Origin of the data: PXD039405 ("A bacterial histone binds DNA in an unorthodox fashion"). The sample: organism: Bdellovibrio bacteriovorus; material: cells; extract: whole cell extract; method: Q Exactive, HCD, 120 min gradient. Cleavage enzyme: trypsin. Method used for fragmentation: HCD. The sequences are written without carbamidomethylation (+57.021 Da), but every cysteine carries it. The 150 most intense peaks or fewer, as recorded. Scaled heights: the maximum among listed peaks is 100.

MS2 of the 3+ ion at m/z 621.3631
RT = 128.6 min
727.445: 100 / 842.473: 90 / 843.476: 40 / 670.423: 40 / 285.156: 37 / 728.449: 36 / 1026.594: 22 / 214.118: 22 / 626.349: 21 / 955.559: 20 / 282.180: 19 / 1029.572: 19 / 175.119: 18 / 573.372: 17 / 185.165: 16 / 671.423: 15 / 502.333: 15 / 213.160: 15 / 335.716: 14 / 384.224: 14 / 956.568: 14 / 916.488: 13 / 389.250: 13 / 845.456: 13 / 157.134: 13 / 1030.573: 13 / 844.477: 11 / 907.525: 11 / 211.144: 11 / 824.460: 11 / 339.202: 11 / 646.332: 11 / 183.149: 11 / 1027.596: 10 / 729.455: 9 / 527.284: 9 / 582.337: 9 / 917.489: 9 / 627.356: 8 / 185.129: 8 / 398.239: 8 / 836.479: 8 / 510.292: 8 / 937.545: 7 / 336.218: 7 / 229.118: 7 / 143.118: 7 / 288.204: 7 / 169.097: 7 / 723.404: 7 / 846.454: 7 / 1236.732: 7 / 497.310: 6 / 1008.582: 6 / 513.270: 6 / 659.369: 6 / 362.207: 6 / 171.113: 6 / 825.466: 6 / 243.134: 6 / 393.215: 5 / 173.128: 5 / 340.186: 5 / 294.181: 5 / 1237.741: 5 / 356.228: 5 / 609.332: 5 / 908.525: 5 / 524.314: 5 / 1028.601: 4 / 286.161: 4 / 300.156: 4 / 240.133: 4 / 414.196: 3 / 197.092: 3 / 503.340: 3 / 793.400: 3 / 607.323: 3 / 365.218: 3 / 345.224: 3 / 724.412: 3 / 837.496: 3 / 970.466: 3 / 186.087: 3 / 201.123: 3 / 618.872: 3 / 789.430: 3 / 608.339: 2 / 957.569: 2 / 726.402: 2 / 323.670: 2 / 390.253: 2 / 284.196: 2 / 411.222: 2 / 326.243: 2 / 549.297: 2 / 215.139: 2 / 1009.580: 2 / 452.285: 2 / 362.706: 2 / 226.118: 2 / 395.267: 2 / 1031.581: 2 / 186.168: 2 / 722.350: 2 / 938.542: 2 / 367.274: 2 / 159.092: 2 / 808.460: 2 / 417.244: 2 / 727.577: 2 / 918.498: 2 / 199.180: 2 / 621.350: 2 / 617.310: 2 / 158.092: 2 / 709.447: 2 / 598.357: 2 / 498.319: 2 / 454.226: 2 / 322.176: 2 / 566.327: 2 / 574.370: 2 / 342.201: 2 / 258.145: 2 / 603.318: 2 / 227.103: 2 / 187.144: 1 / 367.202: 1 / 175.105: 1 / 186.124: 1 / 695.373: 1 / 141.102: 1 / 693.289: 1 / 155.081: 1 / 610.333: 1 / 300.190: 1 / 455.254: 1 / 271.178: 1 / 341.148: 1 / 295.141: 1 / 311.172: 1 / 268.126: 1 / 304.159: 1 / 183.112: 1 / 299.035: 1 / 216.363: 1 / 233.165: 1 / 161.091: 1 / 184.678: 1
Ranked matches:
* VNAVIEPLAIDGPALTIR	confident
Modified residues: none
Calculated monoisotopic mass: 1861.0673 Da
Mass error: +0.1 ppm
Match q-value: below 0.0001
Observed mass: 1861.067 Da
Order not shown by the fragments: V1-N2
Assigned peaks:
175.119 → y_1
288.204 → y_2
389.250 → y_3
502.333 → y_4
573.372 → y_5
670.423 → y_6
335.716 → y_6^2+
727.445 → y_7
842.473 → y_8
955.559 → y_9
1026.594 → y_10
1236.732 → y_12
618.872 → y_12^2+
214.118 → b_2
285.156 → b_3
384.224 → b_4
497.310 → b_5
626.349 → b_6
723.404 → b_7
907.525 → b_9
158.092 → y_1-NH3
271.178 → y_2-NH3
824.460 → y_8-H2O
937.545 → y_9-H2O
1008.582 → y_10-H2O
197.092 → b_2-NH3
268.126 → b_3-NH3
367.202 → b_4-NH3
608.339 → b_6-H2O
186.124 → a_2
356.228 → a_4
598.357 → a_6
141.102 → int(PA-CO)
143.118 → int(AV-CO)
155.081 → int(GP)
157.134 → int(LA-CO)
169.097 → int(PA)
171.113 → int(AV)
183.149 → int(PL-CO)
185.129 → int(LA)
186.087 → int(NA)
187.144 → int(LT-CO)
201.123 → int(ID-CO)
211.144 → int(PL)
215.139 → int(LT)
226.118 → int(GPA)
227.103 → int(EP)
229.118 → int(ID)
243.134 → int(IE)
282.180 → int(PLA)
284.196 → int(AVI)
300.156 → int(AID)
322.176 → int(IEP-H2O)
339.202 → int(GPAL)
340.186 → int(IEP)
341.148 → int(DGPA)
342.201 → int(VIE)
395.267 → int(PLAI)
398.239 → int(NAVI)
411.222 → int(EPLA)
510.292 → int(PLAID)
286.161 → b_3 iso1
336.218 → y_6^2+ iso1
390.253 → y_3 iso1
503.340 → y_4 iso1
574.370 → y_5 iso1
627.356 → b_6 iso1
671.423 → y_6 iso1
724.412 → b_7 iso1
728.449 → y_7 iso1
729.455 → y_7 iso2
825.466 → y_8-H2O iso1
843.476 → y_8 iso1
844.477 → y_8 iso2
908.525 → b_9 iso1
938.542 → y_9-H2O iso1
956.568 → y_9 iso1
957.569 → y_9 iso2
1009.580 → y_10-H2O iso1
1027.596 → y_10 iso1
1028.601 → y_10 iso2
1237.741 → y_12 iso1
Apparently also in the isolation window: VILAWEIIER (2+, m/z 621.37): b_2 213.160, y_2 304.159, b_3 326.243, y_3 417.244, y_5 659.369, y_6 845.456, y_7 916.488, y_8 1029.572